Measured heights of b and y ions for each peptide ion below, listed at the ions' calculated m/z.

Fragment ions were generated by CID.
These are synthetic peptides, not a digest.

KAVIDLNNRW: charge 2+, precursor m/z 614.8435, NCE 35
200.14	40	b2
205.10	29	y1
264.16	55	b5²⁺
299.21	118	b3
361.20	41	y2
409.20	2	y6²⁺
412.29	290	b4
465.74	14	y7²⁺
475.24	107	y3
512.80	373	b9²⁺
515.28	16	y8²⁺
527.32	413	b5
550.80	23	y9²⁺
589.28	335	y4
640.40	108	b6
702.37	773	y5
754.45	31	b7
817.40	999	y6
868.49	25	b8
930.48	759	y7
1024.59	47	b9
1029.55	601	y8
1100.58	607	y9

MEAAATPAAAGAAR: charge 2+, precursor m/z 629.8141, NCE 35
175.12	1	y1
246.16	9	y2
261.09	81	b2
294.17	1	y7²⁺
317.19	9	y3
332.13	143	b3
374.21	46	y4
393.22	5	y9²⁺
403.16	100	b4
445.25	53	y5
464.25	7	y11²⁺
474.20	145	b5
499.77	65	y12²⁺
516.29	29	y6
564.29	15	y13²⁺
575.25	311	b6
587.33	21	y7
672.30	8	b7
684.38	999	y8
743.34	21	b8
785.43	512	y9
814.38	25	b9
856.46	299	y10
885.41	29	b10
927.50	108	y11
942.43	14	b11
998.54	152	y12
1013.47	11	b12
1084.51	9	b13
1127.58	4	y13

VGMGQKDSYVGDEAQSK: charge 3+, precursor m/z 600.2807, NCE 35
217.12	5	y4²⁺
234.14	19	y2
288.14	8	b3
301.16	10	b6²⁺
339.16	30	y6²⁺
345.16	25	b4
362.20	23	y3
367.67	32	y7²⁺
402.19	21	b8²⁺
417.20	188	y8²⁺
433.24	92	y4
473.22	130	b5
483.72	110	b9²⁺
498.74	116	y9²⁺
533.26	430	b10²⁺
542.25	90	y10²⁺
561.77	288	b11²⁺
562.28	288	y5
599.76	3	y11²⁺
619.28	89	b12²⁺
663.81	79	y12²⁺
677.31	204	y6
683.80	97	b13²⁺
716.34	77	b7
719.32	69	b14²⁺
727.84	101	y13²⁺
734.33	999	y7
756.35	205	y14²⁺
783.35	126	b15²⁺
803.37	52	b8
821.87	140	y15²⁺
826.86	128	b16²⁺
833.40	184	y8
850.38	177	y16²⁺
966.43	247	b9
996.46	12	y9
1065.50	39	b10
1083.50	2	y10

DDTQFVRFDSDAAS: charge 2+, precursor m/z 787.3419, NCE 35
231.06	1	b2
248.12	2	y3
332.11	3	b3
363.15	4	y4
450.18	13	y5
460.17	16	b4
484.23	3	y9²⁺
505.24	2	b8²⁺
565.21	12	y6
606.27	9	b10²⁺
607.24	31	b5
663.78	36	b11²⁺
672.31	17	y12²⁺
699.30	398	b12²⁺
706.30	62	b6
712.28	78	y7
729.83	1	y13²⁺
734.82	999	b13²⁺
862.41	55	b7
868.38	93	y8
967.45	32	y9
1009.47	38	b8
1114.52	25	y10
1124.50	55	b9
1211.53	27	b10
1242.57	4	y11
1326.56	34	b11
1343.62	1	y12
1397.60	47	b12
1468.63	1	b13

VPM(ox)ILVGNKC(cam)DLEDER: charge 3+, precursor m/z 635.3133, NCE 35
197.13	20	b2
210.10	1	y3²⁺
274.62	4	y4²⁺
304.16	767	y2
331.16	4	y5²⁺
344.16	28	b3
419.19	63	y3
457.25	102	b4
468.69	57	y7²⁺
532.74	68	y8²⁺
548.23	174	y4
564.80	83	b10²⁺
570.33	376	b5
589.76	77	y9²⁺
618.27	406	y10²⁺
622.31	65	b11²⁺
661.32	163	y5
667.80	275	y11²⁺
669.40	201	b6
678.85	56	b12²⁺
724.35	614	y12²⁺
726.42	57	b7
743.38	82	b13²⁺
776.34	173	y6
780.89	542	y13²⁺
800.89	999	b14²⁺
840.46	44	b8
854.41	651	y14²⁺
865.41	46	b15²⁺
902.93	280	y15²⁺
936.37	165	y7
968.56	49	b9
1064.47	12	y8
1128.59	9	b10
1178.51	4	y9
1235.53	13	y10
1243.62	6	b11
1334.60	4	y11
1447.68	1	y12

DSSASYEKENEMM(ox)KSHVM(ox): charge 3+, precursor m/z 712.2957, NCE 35
201.59	3	y3²⁺
203.07	7	b2
245.11	3	y4²⁺
265.12	36	y2
290.10	26	b3
309.16	2	y5²⁺
361.14	30	b4
402.18	19	y3
448.17	82	b5
448.20	82	y7²⁺
489.21	38	y4
499.21	3	b9²⁺
512.72	8	y8²⁺
556.23	4	b10²⁺
569.74	47	y9²⁺
611.23	47	b6
620.75	147	b11²⁺
634.26	52	y10²⁺
698.31	194	y11²⁺
740.27	35	b7
759.79	13	b13²⁺
762.83	228	y12²⁺
764.34	132	y6
823.84	36	b14²⁺
844.36	472	y13²⁺
867.35	36	b15²⁺
868.37	21	b8
887.88	999	y14²⁺
895.38	71	y7
923.39	482	y15²⁺
935.88	241	b16²⁺
966.91	432	y16²⁺
985.42	189	b17²⁺
997.41	65	b9
1010.43	7	y17²⁺
1024.43	19	y8
1111.45	29	b10
1138.47	10	y9
1240.50	53	b11
1267.51	9	y10
1371.54	5	b12
1395.61	3	y11
1518.57	4	b13

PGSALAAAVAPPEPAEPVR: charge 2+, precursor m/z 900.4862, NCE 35
313.15	5	b4
371.24	14	y3
426.23	14	b5
497.27	39	b6
500.28	8	y4
568.31	48	b7
571.32	2	y5
581.32	1	y11²⁺
639.35	92	b8
652.35	3	y13²⁺
668.37	66	y6
687.87	3	y14²⁺
738.41	210	b9
744.41	2	y15²⁺
797.42	5	y7
809.45	643	b10
851.96	1	y18²⁺
894.47	16	y8
906.50	1	b11
991.52	999	y9
1003.56	1	b12
1062.56	301	y10
1132.60	30	b13
1161.63	100	y11
1229.65	1	b14
1232.66	67	y12
1300.69	5	b15
1303.70	34	y13
1374.74	17	y14
1429.73	20	b16
1487.82	4	y15
1526.78	1	b17
1625.85	9	b18

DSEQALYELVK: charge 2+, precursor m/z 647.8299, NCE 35
203.07	21	b2
246.18	141	y2
326.19	6	y5²⁺
332.11	98	b3
359.27	219	y3
382.73	6	y6²⁺
418.25	6	y7²⁺
460.17	251	b4
482.28	62	y8²⁺
488.31	700	y4
531.20	506	b5
590.32	48	y10²⁺
651.37	381	y5
764.46	999	y6
807.35	400	b7
835.49	996	y7
936.39	172	b8
963.55	473	y8
1049.48	253	b9
1092.59	74	y9
1148.55	638	b10

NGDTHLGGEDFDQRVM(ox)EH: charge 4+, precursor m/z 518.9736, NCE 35
156.08	23	y1
172.07	24	b2
263.11	16	b5²⁺
272.47	1	y6³⁺
285.12	5	y2
287.10	20	b3
310.81	12	y7³⁺
319.65	6	b6²⁺
344.17	9	y5²⁺
348.16	3	b7²⁺
359.83	58	y8³⁺
388.15	3	b4
398.17	108	y9³⁺
408.20	644	y6²⁺
432.15	12	y3
441.19	21	y10³⁺
441.19	21	b9²⁺
460.19	42	y11³⁺
465.71	254	y7²⁺
479.20	46	y12³⁺
498.70	116	b10²⁺
514.89	1	b14³⁺
525.21	18	b5
531.22	11	y4
539.24	315	y8²⁺
547.91	5	b15³⁺
562.58	77	y14³⁺
572.24	10	b11²⁺
596.76	819	y9²⁺
596.93	819	b16³⁺
629.75	168	b12²⁺
634.61	363	y16³⁺
638.29	17	b6
639.94	34	b17³⁺
653.61	999	y17³⁺
661.28	64	y10²⁺
687.32	10	y5
689.79	153	y11²⁺
693.78	5	b13²⁺
695.31	5	b7
718.30	208	y12²⁺
752.33	3	b8
771.83	6	b14²⁺
774.84	46	y13²⁺
815.38	3	y6
821.37	2	b15²⁺
843.37	1	y14²⁺
881.37	20	b9
894.88	2	b16²⁺
930.41	1	y7
951.41	1	y16²⁺
996.40	1	b10

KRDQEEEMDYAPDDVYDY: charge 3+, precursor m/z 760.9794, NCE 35
285.20	5	b2
297.11	90	y2
329.17	9	b5²⁺
400.23	7	b3
458.21	14	b7²⁺
460.17	70	y3
523.73	20	b8²⁺
559.24	7	y4
581.25	35	b9²⁺
657.33	11	b5
662.78	256	b10²⁺
674.27	15	y5
698.30	645	b11²⁺
746.82	48	b12²⁺
789.29	5	y6
804.34	11	b13²⁺
861.85	130	b14²⁺
886.35	237	y7
911.38	686	b15²⁺
915.42	6	b7
957.38	143	y8
992.92	820	b16²⁺
1046.46	5	b8
1050.43	999	b17²⁺
1120.45	10	y9
1161.48	3	b9
1235.47	13	y10
1366.51	1	y11
1495.56	3	y12
1624.60	1	y13

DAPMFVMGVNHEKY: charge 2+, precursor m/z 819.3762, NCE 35
284.12	17	b3
310.18	30	y2
415.16	26	b4
439.22	30	y3
489.23	4	y8²⁺
562.23	67	b5
576.28	53	y4
600.27	9	b11²⁺
612.30	41	y10²⁺
661.30	96	b6
677.82	20	y11²⁺
690.32	131	y5
726.34	999	y12²⁺
728.84	74	b13²⁺
761.86	319	y13²⁺
789.39	37	y6
792.34	57	b7
846.41	262	y7
849.36	23	b8
948.43	59	b9
977.45	356	y8
1062.47	13	b10
1076.52	213	y9
1199.53	54	b11
1223.59	136	y10
1328.58	83	b12
1354.63	32	y11
1451.68	19	y12
1456.67	3	b13

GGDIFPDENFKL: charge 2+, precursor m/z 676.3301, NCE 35
230.08	38	b3
260.20	26	y2
343.16	116	b4
383.19	3	y6²⁺
407.27	16	y3
431.72	14	y7²⁺
490.23	431	b5
505.25	31	y8²⁺
521.31	39	y4
561.80	31	y9²⁺
587.28	44	b6
610.78	138	b11²⁺
619.31	27	y10²⁺
647.82	121	y11²⁺
650.35	31	y5
702.31	10	b7
765.38	26	y6
831.35	28	b8
862.43	999	y7
945.39	13	b9
1009.50	481	y8
1092.46	45	b10
1122.58	12	y9
1220.56	11	b11
1237.61	3	y10
1294.63	1	y11